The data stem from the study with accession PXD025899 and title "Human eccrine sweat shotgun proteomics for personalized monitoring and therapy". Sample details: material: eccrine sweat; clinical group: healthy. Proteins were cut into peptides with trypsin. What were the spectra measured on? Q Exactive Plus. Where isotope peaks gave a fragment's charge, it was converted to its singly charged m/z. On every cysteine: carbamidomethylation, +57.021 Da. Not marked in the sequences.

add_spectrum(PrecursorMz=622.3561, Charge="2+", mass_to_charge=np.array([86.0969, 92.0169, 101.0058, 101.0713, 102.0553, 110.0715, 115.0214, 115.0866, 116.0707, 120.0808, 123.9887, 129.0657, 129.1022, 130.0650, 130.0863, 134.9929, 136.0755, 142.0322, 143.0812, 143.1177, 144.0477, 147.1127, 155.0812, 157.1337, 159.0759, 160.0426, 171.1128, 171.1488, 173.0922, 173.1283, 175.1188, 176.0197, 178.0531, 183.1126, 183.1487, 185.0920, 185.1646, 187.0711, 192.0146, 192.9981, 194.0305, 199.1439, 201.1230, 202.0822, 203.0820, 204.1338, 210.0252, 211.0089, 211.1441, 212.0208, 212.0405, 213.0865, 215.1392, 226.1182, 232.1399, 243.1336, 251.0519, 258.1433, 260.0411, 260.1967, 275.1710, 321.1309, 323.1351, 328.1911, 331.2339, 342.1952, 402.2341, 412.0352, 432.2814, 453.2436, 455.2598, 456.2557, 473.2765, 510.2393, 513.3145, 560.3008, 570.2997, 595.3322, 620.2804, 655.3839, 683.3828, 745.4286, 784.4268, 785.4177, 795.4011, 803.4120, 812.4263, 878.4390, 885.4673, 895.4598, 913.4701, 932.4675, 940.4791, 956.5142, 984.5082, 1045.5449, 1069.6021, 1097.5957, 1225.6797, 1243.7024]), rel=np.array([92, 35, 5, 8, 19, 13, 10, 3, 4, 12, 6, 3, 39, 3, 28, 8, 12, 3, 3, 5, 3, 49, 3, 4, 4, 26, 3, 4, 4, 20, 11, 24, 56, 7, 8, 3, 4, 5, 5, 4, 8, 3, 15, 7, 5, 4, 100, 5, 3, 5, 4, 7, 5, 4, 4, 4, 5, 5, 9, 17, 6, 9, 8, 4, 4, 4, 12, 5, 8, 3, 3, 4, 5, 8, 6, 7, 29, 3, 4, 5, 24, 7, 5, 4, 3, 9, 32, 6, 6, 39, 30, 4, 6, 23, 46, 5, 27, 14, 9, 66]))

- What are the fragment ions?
  147.1127	y1 +K
260.1967	y2 +I
331.2339	y3 +A
432.2814	y4 +T
456.2557	b4
570.2997	b5 +N
683.3828	b6 +I
342.1952	b6 2+
812.4263	b7 +E
913.4701	b8 +T
984.5082	b9 +A
1097.5957	b10 +I
129.1022	y1-H2O
130.0863	y1-NH3
795.4011	b7-NH3
895.4598	b8-H2O
655.3839	a6
784.4268	a7
956.5142	a9
1069.6021	a10
1243.7024	p
86.0969	imm(L/I)
102.0553	imm(E)

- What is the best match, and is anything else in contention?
  RDALNIETAIK
Reliability: 0.99

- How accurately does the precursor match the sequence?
  The mass error is +3.6 ppm, as the calculated m/z is 622.3539.

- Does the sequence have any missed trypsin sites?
  1 missed, following R1.

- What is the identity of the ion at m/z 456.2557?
  m/z 456.2557 is assigned as b4, that is, the first 4 residues (RDAL), charge 1+.

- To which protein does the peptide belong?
  Annexin A2 (ANXA2, P07355), residues 37 to 47; number of other genes with the same peptide: 1.